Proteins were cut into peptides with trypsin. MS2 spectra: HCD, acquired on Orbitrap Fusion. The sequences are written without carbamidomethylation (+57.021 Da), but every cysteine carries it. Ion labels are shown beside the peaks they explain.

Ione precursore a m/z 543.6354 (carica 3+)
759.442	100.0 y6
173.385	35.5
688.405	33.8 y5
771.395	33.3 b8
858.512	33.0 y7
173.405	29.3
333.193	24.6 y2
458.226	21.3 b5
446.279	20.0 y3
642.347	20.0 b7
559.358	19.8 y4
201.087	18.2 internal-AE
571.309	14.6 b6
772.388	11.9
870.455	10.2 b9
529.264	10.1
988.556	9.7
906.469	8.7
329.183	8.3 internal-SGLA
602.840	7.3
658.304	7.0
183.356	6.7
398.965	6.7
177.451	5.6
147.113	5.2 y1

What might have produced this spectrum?
IAESGLAEVAELLWK
Estimated probability: 0.99

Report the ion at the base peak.
Identity of m/z 759.442: y6 - the last 6 residues (AELLWK), charge 1+.

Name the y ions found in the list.
y1, y2, y3, y4, y5, y6 and y7.